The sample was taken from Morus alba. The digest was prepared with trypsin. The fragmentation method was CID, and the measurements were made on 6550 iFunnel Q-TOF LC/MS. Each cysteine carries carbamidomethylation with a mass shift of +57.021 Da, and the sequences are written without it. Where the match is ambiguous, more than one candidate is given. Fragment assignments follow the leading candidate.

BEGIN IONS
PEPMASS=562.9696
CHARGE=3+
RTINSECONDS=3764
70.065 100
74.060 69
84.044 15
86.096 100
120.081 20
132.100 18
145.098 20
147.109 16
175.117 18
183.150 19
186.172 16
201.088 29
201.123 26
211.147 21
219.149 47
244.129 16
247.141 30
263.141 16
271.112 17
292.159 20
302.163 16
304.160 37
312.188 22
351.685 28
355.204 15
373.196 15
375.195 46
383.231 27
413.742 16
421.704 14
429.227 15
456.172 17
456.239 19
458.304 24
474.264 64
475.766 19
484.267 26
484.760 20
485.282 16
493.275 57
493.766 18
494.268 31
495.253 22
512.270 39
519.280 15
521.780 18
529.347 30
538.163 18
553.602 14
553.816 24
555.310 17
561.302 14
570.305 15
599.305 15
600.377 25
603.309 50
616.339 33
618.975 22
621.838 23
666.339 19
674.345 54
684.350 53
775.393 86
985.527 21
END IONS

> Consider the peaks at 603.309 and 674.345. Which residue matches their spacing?
The two peaks differ by 71.036; this matches alanine (A), residue mass 71.037.

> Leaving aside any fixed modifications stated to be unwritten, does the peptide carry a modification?
None to report.

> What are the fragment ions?
m/z 175.117: y1 +R
m/z 304.160: y2 +E
m/z 375.195: y3 +A
m/z 474.264: y4 +V
m/z 603.309: y5 +E
m/z 302.163: y5^2+
m/z 674.345: y6 +A
m/z 775.393: y7 +T
m/z 985.527: y9 +PL
m/z 493.275: y9^2+
m/z 429.227: b4
m/z 484.267: y9-H2O^2+
m/z 484.760: y9-NH3^2+
m/z 570.305: y11-H2O^2+
m/z 512.270: b5-H2O
m/z 684.350: b7-H2O
m/z 201.123: a2
m/z 312.188: int TPL
m/z 70.065: P immonium
m/z 74.060: T immonium
m/z 84.044: E-H2O immonium
m/z 86.096: L/I immonium

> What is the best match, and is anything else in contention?
1. EVSLTATPLTAEVAER (prob. 0.99)

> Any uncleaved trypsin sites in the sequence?
None.